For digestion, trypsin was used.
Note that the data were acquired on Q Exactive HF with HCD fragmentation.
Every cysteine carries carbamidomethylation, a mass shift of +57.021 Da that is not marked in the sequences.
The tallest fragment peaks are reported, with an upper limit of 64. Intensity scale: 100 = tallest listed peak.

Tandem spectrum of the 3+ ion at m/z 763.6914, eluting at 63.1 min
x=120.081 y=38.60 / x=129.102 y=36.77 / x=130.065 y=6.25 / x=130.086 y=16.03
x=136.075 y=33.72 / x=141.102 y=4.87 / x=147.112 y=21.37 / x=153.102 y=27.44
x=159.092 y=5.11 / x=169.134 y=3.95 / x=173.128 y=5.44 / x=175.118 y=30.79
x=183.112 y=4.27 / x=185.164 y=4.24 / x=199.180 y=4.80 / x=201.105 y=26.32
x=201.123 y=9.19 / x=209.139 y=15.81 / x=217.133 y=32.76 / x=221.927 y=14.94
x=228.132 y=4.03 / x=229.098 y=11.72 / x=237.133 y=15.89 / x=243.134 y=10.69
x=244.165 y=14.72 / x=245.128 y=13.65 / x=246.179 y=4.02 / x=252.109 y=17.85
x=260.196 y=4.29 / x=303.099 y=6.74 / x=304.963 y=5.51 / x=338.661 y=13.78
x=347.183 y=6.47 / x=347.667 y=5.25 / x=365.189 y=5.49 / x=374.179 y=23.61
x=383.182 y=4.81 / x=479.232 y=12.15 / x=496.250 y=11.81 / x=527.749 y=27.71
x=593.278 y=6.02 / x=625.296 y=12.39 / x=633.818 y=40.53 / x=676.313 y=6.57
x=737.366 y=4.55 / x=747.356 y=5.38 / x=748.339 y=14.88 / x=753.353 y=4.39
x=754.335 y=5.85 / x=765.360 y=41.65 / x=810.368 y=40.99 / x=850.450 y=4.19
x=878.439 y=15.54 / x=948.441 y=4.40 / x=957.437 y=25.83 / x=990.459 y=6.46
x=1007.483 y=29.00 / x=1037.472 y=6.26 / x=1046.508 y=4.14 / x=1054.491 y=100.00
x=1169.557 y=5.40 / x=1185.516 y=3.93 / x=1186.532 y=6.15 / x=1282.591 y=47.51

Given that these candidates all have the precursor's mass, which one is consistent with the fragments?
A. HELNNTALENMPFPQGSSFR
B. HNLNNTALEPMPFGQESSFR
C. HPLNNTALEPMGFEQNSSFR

HNLNNTALEPMPFGQESSFR (B).

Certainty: 99%
Fragment assignments: 175.118 is y1 | 496.250 is y4 | 625.296 is y5 | 753.353 is y6 | 810.368 is y7 | 957.437 is y8 | 1054.491 is y9 | 527.749 is y9²⁺ | 1185.516 is y10 | 1282.591 is y11 | 252.109 is b2 | 365.189 is b3 | 479.232 is b4 | 593.278 is b5 | 347.667 is b6²⁺ | 765.360 is b7 | 383.182 is b7²⁺ | 878.439 is b8 | 1007.483 is b9 | 1037.472 is y9-NH3 | 754.335 is y13-NH3²⁺ | 347.183 is b3-H2O | 676.313 is b6-H2O | 338.661 is b6-H2O²⁺ | 747.356 is b7-H2O | 748.339 is b7-NH3 | 374.179 is b7-H2O²⁺ | 990.459 is b9-NH3 | 737.366 is a7 | 850.450 is a8 | 201.105 is PM-CO internal | 217.133 is PF-CO internal | 228.132 is NL internal | 229.098 is PM internal | 243.134 is LE internal | 245.128 is PF internal | 120.081 is immonium F